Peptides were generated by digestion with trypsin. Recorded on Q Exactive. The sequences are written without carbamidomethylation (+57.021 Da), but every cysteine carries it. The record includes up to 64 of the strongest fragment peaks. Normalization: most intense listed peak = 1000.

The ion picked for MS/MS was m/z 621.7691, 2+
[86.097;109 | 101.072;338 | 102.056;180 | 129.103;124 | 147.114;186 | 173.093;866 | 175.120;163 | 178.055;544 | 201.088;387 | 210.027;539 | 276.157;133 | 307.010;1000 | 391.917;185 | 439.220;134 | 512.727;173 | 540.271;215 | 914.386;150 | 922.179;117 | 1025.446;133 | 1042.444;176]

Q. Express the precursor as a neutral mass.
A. 1241.524 Da, found by subtracting 1.00728 from the m/z and multiplying the difference by 2.

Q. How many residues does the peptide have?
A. Length: 10 residues.

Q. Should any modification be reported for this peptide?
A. No, none to report.

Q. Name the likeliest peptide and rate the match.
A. AEQDCVTYEK [99%]

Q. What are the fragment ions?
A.
101.072 → imm Q
102.056 → imm E
129.103 → y1-H2O
147.114 → y1
173.093 → a2
201.088 → b2
276.157 → y2
439.220 → y3
512.727 → y8-H2O²⁺
540.271 → y4
914.386 → y7
1042.444 → y8

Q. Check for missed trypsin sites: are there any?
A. No site was missed.

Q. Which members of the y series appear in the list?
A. y1, y2, y3, y4, y7 and y8.

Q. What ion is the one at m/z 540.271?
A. The peak at m/z 540.271 is assigned to y4, which represents the last 4 residues (TYEK), charge 1+.

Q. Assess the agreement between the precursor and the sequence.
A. Since the calculated m/z is 621.7690, the error works out to +0.2 ppm.